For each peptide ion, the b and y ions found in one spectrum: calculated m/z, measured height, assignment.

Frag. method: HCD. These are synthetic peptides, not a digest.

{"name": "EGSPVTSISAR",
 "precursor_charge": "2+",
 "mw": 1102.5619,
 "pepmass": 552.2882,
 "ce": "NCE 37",
 "peakList": [[634.352, 100, "y6"], [533.304, 32, "y5"], [830.473, 31, "y8"], [733.420, 25, "y7"], [333.188, 10, "y3"], [415.740, 9, "y8^2"], [446.272, 9, "y4"], [175.119, 8, "y1"], [187.071, 6, "b2"], [274.103, 2, "b3"], [917.505, 2, "y9"], [246.156, 2, "y2"], [974.527, 2, "y10"], [267.156, 1, "y5^2"], [371.156, 1, "b4"], [459.256, 1, "y9^2"], [470.225, 1, "b5"]]}

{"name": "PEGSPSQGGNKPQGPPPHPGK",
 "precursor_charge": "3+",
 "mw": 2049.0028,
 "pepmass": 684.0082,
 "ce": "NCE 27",
 "peakList": [[684.363, 100, "y14^2"], [840.434, 20, "y17^2"], [301.187, 17, "y3"], [912.461, 15, "y19^2"], [875.419, 13, "b18^2"], [371.156, 8, "b4"], [227.103, 7, "b2"], [1011.537, 6, "y10"], [976.982, 6, "y20^2"], [506.272, 3, "y10^2"], [786.426, 3, "y8"], [284.124, 3, "b3"], [729.404, 2, "y7"], [883.950, 2, "y18^2"], [791.908, 2, "y16^2"], [1039.480, 2, "b11"], [748.392, 2, "y15^2"], [147.113, 1, "y1"], [683.299, 1, "b7"], [655.852, 1, "y13^2"], [661.310, 1, "b14^2"], [632.352, 1, "y6"], [204.134, 1, "y2"], [911.385, 1, "b10"], [570.320, 1, "y11^2"], [468.209, 1, "b5"], [555.241, 1, "b6"], [1367.718, 1, "y14"], [627.341, 1, "y12^2"], [438.246, 1, "y4"]]}

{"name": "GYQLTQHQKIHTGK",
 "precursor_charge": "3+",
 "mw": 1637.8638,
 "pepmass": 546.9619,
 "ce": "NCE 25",
 "peakList": [[645.867, 100, "y11^2"], [709.897, 87, "y12^2"], [589.325, 60, "y10^2"], [221.092, 32, "b2"], [349.151, 27, "b3"], [538.802, 9, "y9^2"], [474.772, 7, "y8^2"], [305.182, 5, "y3"], [442.241, 4, "y4"], [555.325, 3, "y5"], [667.852, 3, "b11^2"], [462.235, 3, "b4"], [406.243, 2, "y7^2"], [204.134, 2, "y2"], [746.886, 2, "b13^2"], [563.282, 2, "b5"], [147.113, 2, "y1"], [683.420, 2, "y6"], [599.322, 2, "b10^2"], [811.478, 1, "y7"], [342.214, 1, "y6^2"], [542.780, 1, "b9^2"], [718.376, 1, "b12^2"], [948.537, 1, "y8"], [828.400, 1, "b7"], [691.341, 1, "b6"], [1177.644, 1, "y10"], [278.166, 1, "y5^2"], [956.458, 1, "b8"], [1076.596, 1, "y9"], [1197.637, 1, "b10"], [221.624, 1, "y4^2"]]}

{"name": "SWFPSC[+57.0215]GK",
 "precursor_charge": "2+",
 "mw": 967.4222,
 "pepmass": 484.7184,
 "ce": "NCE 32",
 "peakList": [[548.250, 100, "y5"], [274.119, 82, "b2"], [695.318, 71, "y6"], [451.197, 21, "y4"], [364.165, 21, "y3"], [147.113, 18, "y1"], [274.628, 7, "y5^2"], [348.163, 5, "y6^2"], [204.134, 2, "y2"], [421.187, 1, "b3"]]}

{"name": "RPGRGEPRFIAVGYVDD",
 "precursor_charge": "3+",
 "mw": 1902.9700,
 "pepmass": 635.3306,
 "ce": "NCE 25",
 "peakList": [[249.072, 100, "y2"], [778.926, 95, "b14^2"], [327.178, 92, "b6^2"], [828.460, 88, "b15^2"], [825.915, 44, "y15^2"], [134.045, 35, "y1"], [626.322, 34, "y11^2"], [254.161, 28, "b2"], [697.394, 27, "b13^2"], [668.883, 25, "b12^2"], [619.349, 20, "b11^2"], [348.140, 20, "y3"], [1251.637, 20, "y11"], [874.442, 14, "y16^2"], [885.974, 14, "b16^2"], [453.754, 10, "b8^2"], [234.146, 6, "b4^2"]]}

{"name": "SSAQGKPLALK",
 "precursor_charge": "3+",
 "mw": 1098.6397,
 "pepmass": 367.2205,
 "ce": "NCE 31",
 "peakList": [[541.371, 100, "y5"], [147.113, 59, "y1"], [726.487, 55, "y7"], [175.071, 34, "b2"], [331.234, 30, "y3"], [260.197, 24, "y2"], [444.318, 14, "y4"], [463.295, 12, "y9^2"], [271.189, 11, "y5^2"], [506.811, 9, "y10^2"], [669.466, 7, "y6"], [427.777, 6, "y8^2"], [854.546, 5, "y8"], [363.747, 2, "y7^2"]]}

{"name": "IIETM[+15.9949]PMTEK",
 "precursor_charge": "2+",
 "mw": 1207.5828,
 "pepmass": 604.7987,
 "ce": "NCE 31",
 "peakList": [[605.296, 100, "y5"], [982.422, 72, "y8"], [227.175, 42, "b2"], [853.379, 32, "y7"], [1095.506, 15, "y9"], [377.203, 12, "y3"], [752.332, 10, "y6"], [356.218, 6, "b3"], [147.113, 5, "y1"], [508.244, 5, "y4"], [276.155, 5, "y2"]]}

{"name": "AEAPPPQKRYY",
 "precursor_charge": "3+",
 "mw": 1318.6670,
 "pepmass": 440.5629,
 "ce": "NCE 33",
 "peakList": [[476.256, 100, "y7^2"], [524.782, 63, "y8^2"], [951.505, 61, "y7"], [854.452, 46, "y6"], [201.087, 44, "b2"], [427.730, 31, "y6^2"], [560.301, 11, "y9^2"], [629.341, 6, "y4"], [757.399, 6, "y5"], [182.081, 6, "y1"], [1048.557, 3, "y8"], [272.124, 3, "b3"], [501.246, 2, "y3"], [624.822, 1, "y10^2"], [345.145, 1, "y2"], [379.203, 1, "y5^2"], [369.177, 1, "b4"], [466.230, 1, "b5"]]}

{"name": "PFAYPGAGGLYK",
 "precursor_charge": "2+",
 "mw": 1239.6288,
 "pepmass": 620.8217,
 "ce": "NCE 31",
 "peakList": [[762.414, 100, "y8"], [316.166, 79, "b3"], [245.128, 50, "b2"], [996.515, 32, "y10"], [925.478, 18, "y9"], [479.229, 15, "b4"], [1143.583, 12, "y11"], [665.362, 7, "y7"], [147.113, 6, "y1"], [537.303, 5, "y5"], [310.176, 5, "y2"], [381.711, 4, "y8^2"], [608.340, 3, "y6"], [463.243, 3, "y9^2"], [931.467, 2, "b10"], [480.282, 2, "y4"], [423.260, 1, "y3"], [576.282, 1, "b5"], [818.383, 1, "b9"], [704.340, 1, "b7"], [633.303, 1, "b6"]]}

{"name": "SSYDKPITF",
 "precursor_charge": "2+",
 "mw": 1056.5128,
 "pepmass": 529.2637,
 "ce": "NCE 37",
 "peakList": [[166.086, 100, "y1"], [267.134, 69, "y2"], [175.071, 45, "b2"], [477.271, 34, "y4"], [720.393, 11, "y6"], [453.162, 10, "b4"], [605.366, 9, "y5"], [883.456, 6, "y7"], [678.309, 5, "b6"], [791.393, 4, "b7"], [581.257, 3, "b5"], [338.135, 2, "b3"], [380.218, 2, "y3"], [442.232, 1, "y7^2"], [892.441, 1, "b8"], [970.488, 1, "y8"], [339.658, 1, "b6^2"], [446.724, 1, "b8^2"], [291.132, 1, "b5^2"]]}

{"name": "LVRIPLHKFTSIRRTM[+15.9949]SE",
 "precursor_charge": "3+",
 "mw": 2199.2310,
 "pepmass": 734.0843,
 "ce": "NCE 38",
 "peakList": [[692.482, 100, "b6"], [369.261, 70, "b3"], [479.321, 62, "b8^2"], [829.541, 53, "b7"], [148.060, 44, "y1"], [552.856, 33, "b9^2"], [213.160, 23, "b2"], [415.274, 17, "b7^2"], [482.345, 16, "b4"], [781.488, 10, "b13^2"], [290.202, 9, "b5^2"], [235.092, 9, "y2"], [1096.542, 7, "y9"]]}

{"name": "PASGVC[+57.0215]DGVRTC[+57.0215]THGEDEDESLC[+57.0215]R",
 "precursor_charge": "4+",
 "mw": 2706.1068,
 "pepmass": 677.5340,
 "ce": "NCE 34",
 "peakList": [[847.013, 100, "y22^3"], [870.692, 59, "y23^3"], [169.097, 54, "b2"], [674.286, 39, "y17^3"], [1209.469, 39, "y10"], [664.308, 31, "y5"], [535.266, 28, "y4"], [818.002, 27, "y21^3"], [1023.405, 24, "y8"], [673.768, 23, "y11^2"], [908.378, 21, "y7"], [1148.455, 21, "y19^2"], [779.335, 21, "y6"], [1010.926, 17, "y17^2"], [765.972, 16, "y19^3"], [175.119, 16, "y1"], [256.129, 12, "b3"], [687.277, 12, "b7"], [798.995, 10, "y20^3"], [1152.447, 10, "y9"], [1068.439, 9, "y18^2"], [335.150, 7, "y2"], [313.151, 7, "b4"], [448.234, 6, "y3"], [600.586, 6, "b17^3"], [932.881, 5, "y15^2"], [854.831, 5, "y14^2"], [412.219, 4, "b5"], [622.256, 4, "y15^3"], [1346.528, 4, "y11"], [562.244, 4, "b16^3"], [1226.500, 4, "y21^2"], [744.298, 3, "b8"], [749.830, 3, "b14^2"], [681.300, 3, "b13^2"], [724.291, 3, "y12^2"], [843.367, 3, "b9"], [630.777, 3, "b12^2"], [982.415, 3, "y16^2"], [643.600, 2, "b18^3"], [681.943, 2, "b19^3"], [572.250, 2, "b6"]]}